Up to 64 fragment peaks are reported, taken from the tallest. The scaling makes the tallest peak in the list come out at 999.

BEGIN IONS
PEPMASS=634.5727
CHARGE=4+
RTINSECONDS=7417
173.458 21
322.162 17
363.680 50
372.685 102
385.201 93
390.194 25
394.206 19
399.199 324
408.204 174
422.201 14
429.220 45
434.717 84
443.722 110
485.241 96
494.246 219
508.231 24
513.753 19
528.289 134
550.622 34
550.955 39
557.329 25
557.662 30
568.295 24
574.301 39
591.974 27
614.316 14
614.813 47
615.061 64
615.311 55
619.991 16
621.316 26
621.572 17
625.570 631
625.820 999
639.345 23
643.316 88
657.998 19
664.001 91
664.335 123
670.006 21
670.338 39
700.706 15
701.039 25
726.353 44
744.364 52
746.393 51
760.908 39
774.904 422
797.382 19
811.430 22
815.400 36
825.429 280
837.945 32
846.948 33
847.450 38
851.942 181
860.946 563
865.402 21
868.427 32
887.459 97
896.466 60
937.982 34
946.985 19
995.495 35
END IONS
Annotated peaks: 639.345 y11++, 746.393 y13++ +S[+27.9949]V, 774.904 y14++ +G, 825.429 y15++ +T, 550.622 y15+++, 860.946 y16++ +A, 574.301 y16+++, 896.466 y17++ +A, 946.985 y18++ +T, 670.006 y19+++ +D, 429.220 b5, 528.289 b6 +V, 643.316 b7 +D, 322.162 b7++, 744.364 b8 +T, 372.685 b8++, 815.400 b9 +A, 408.204 b9++, 443.722 b10++ +A, 494.246 b11++ +T, 851.942 y16-H2O++, 887.459 y17-H2O++, 937.982 y18-H2O++, 995.495 y19-H2O++, 726.353 b8-H2O, 363.680 b8-H2O++, 797.382 b9-H2O, 399.199 b9-H2O++, 868.427 b10-H2O, 434.717 b10-H2O++, 485.241 b11-H2O++, 513.753 b12-H2O++, 550.955 y15+++ M+1, 670.338 y19+++ M+1
Match: RGTGGVDTAATGS[+27.9949]VFDISNLDRLGK, doubtful

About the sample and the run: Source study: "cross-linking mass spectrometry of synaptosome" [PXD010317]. Organism(s): Mus musculus. Recorded for this sample: run type: fraction series; strain: C57BL/6; material: hippocampus; extract: synaptosome fraction; treatment: DSSO cross-linking; fraction: SCX fraction 17. Enzyme: trypsin. Fragment spectra were generated by CID and measured on LTQ Orbitrap Elite.